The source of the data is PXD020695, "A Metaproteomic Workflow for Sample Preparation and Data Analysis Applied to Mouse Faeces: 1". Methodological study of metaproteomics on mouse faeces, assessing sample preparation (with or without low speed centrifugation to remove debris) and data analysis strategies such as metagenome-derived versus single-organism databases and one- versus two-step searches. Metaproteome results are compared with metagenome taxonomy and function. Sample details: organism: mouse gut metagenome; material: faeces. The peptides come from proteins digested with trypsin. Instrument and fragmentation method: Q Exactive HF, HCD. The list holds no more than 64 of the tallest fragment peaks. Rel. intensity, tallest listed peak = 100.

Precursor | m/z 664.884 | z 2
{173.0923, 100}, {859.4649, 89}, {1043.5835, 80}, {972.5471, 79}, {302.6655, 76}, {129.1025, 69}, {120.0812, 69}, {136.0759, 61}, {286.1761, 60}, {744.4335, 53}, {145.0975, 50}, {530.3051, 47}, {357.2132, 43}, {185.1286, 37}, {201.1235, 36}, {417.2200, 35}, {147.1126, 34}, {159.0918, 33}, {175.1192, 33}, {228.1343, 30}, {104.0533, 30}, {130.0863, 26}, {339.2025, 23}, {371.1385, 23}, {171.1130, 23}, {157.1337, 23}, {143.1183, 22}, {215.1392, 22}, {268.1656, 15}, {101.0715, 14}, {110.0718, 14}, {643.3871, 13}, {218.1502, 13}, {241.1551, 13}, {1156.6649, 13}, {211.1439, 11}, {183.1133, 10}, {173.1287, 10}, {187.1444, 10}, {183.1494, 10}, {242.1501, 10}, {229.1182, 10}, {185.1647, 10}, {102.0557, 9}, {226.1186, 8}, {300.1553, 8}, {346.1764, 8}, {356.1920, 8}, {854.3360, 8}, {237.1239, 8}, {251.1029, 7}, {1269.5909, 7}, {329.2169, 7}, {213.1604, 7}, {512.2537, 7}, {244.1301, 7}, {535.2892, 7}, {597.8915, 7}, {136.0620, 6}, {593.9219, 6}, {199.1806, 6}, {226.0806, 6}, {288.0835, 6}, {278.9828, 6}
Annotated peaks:
y1	175.1192
y3	417.2200
y4	530.3051
y5	643.3871
y6	744.4335
y7	859.4649
y8	972.5471
y9	1043.5835
y10	1156.6649
b2	173.0923
b3	286.1761
b4	357.2132
b3-H2O	268.1656
b4-H2O	339.2025
a2	145.0975
a4	329.2169
int. AI-CO	157.1337
int. AI	185.1286
int. TI-CO	187.1444
int. ID-CO	201.1235
int. TI	215.1392
int. IN	228.1343
int. ID	229.1182
int. AID	300.1553
int. INQ	356.1920
imm Q	101.0715
Proposed peptide: TAIAIDTIINQR
Posterior probability: 99%
Order not shown by the fragments: T1-A2, N10-Q11